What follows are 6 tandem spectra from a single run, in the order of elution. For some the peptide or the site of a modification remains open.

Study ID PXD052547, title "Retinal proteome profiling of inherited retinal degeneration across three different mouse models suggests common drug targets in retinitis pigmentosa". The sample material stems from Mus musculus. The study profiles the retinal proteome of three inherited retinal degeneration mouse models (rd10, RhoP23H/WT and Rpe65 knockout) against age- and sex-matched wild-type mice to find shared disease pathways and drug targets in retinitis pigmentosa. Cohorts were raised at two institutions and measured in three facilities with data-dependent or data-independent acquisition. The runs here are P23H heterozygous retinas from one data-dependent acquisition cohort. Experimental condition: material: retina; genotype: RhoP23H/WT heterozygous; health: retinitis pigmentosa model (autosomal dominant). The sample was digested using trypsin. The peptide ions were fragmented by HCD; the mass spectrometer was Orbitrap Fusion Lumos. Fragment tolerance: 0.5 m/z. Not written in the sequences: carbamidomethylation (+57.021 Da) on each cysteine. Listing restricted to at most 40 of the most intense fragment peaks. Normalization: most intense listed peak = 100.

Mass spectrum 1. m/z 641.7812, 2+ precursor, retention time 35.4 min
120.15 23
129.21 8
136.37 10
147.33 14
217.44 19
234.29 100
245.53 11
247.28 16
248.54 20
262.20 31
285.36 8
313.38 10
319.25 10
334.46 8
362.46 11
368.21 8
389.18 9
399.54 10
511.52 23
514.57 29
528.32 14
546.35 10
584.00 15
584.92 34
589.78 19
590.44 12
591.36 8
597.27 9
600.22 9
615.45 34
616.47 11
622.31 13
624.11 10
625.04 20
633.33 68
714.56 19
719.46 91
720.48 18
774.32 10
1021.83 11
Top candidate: unidentified

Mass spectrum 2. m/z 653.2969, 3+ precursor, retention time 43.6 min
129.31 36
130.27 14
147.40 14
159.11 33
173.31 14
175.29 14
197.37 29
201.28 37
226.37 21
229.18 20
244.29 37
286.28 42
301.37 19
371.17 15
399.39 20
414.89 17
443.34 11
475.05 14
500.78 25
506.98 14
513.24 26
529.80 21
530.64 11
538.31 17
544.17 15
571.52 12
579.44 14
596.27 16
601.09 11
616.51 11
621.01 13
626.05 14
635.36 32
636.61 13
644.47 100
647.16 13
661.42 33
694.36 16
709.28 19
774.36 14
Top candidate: unknown

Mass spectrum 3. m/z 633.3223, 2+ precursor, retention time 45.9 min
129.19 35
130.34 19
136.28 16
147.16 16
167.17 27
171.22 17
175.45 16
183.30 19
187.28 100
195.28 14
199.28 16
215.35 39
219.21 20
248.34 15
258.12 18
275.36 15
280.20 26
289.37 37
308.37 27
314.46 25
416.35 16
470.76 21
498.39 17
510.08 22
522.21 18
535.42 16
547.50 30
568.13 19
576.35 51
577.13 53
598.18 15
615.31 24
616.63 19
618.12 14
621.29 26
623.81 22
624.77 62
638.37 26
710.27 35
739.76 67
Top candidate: TLNNLYAEAEK (confidence 0.60)
Assigned peaks: y1-H2O 129.19 | immonium Y 136.28 | y1 147.16 | a2 187.28 | b2 215.35 | y5 547.50 | precursor-H2O++ 624.77 | y6 710.27

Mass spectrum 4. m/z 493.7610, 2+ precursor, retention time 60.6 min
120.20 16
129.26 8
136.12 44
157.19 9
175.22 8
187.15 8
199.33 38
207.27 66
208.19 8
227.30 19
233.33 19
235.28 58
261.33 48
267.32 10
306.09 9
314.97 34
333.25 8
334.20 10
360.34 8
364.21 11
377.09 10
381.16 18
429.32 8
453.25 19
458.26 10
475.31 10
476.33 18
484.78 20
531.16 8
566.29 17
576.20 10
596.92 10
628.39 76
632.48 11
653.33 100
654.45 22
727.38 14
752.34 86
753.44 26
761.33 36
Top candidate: AYVSLFMR (confidence 0.98)
Assigned peaks: immonium F 120.20 | immonium Y 136.12 | y1-H2O 157.19 | y1 175.22 | b2 235.28 | y2 or a3 306.09 | b3 334.20 | y3 453.25 | y7++ 458.26 | precursor-H2O++ 484.78 | y4 566.29 | y5 653.33 | y5 13C 654.45 | y6 752.34 | y6 13C 753.44

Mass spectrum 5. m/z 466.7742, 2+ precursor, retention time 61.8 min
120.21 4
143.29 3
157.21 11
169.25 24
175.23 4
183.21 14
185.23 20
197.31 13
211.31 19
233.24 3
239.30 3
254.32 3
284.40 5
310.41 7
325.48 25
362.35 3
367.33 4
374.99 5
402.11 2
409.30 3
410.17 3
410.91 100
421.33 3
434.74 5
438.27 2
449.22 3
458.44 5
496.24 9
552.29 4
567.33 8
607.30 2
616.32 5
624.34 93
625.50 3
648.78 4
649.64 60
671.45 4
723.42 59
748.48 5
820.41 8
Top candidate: ALVPMFVR (confidence 0.75)
Assigned peaks: immonium F 120.21 | a2 or y1-H2O 157.21 | y1 175.23 | b2 185.23 | b3 284.40 | y5++ 325.48 | y6++ 374.99 | y3 421.33 | y4 552.29 | y5 649.64 | y6 748.48

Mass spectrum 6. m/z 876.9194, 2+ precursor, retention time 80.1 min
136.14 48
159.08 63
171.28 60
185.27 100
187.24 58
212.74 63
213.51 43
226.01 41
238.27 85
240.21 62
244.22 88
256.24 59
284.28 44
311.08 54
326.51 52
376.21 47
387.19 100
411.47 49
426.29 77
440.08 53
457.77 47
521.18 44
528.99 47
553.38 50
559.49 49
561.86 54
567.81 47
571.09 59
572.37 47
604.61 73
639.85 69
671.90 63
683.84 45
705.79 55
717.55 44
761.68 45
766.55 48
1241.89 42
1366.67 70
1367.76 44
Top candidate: no peptide assigned